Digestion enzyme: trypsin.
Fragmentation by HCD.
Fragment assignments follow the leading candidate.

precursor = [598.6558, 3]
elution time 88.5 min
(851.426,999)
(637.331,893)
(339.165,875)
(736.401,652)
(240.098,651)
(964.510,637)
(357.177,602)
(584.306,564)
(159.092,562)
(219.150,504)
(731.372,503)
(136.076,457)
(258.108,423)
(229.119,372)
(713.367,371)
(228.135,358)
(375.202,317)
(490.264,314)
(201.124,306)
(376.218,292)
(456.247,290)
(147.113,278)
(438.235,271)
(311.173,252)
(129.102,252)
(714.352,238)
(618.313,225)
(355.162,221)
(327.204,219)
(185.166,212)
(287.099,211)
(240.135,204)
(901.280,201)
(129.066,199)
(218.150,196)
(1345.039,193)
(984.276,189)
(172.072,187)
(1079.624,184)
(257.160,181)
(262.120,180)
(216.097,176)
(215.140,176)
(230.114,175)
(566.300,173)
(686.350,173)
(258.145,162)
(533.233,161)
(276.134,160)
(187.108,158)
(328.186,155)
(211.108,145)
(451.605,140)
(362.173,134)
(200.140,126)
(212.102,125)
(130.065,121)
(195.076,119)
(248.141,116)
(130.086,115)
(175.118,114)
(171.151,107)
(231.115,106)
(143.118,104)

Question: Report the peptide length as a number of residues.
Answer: 15 residues.

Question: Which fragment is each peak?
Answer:
147.113 → y_1
376.218 → y_3
490.264 → y_4
637.331 → y_5
736.401 → y_6
851.426 → y_7
964.510 → y_8
258.108 → b_2
357.177 → b_3
456.247 → b_4
584.306 → b_5
731.372 → b_6
129.102 → y_1-H2O
130.086 → y_1-NH3
257.160 → y_2-H2O
258.145 → y_2-NH3
240.098 → b_2-H2O
339.165 → b_3-H2O
438.235 → b_4-H2O
566.300 → b_5-H2O
713.367 → b_6-H2O
714.352 → b_6-NH3
230.114 → a_2
200.140 → QV-CO internal
201.124 → LD-CO internal
216.097 → NT internal
228.135 → QV internal
229.119 → LD internal
248.141 → QF-CO internal
262.120 → FN internal
276.134 → QF internal
327.204 → QVV internal
328.186 → VLD internal
362.173 → DVF internal
375.202 → VQF internal

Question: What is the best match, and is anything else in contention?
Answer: EQVVQFVLDVFNTQK
Assignment confidence: 99%

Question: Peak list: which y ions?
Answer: y1, y3, y4, y5, y6, y7 and y8.

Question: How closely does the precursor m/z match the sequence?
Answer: +5.4 ppm, based on a calculated m/z of 598.6526.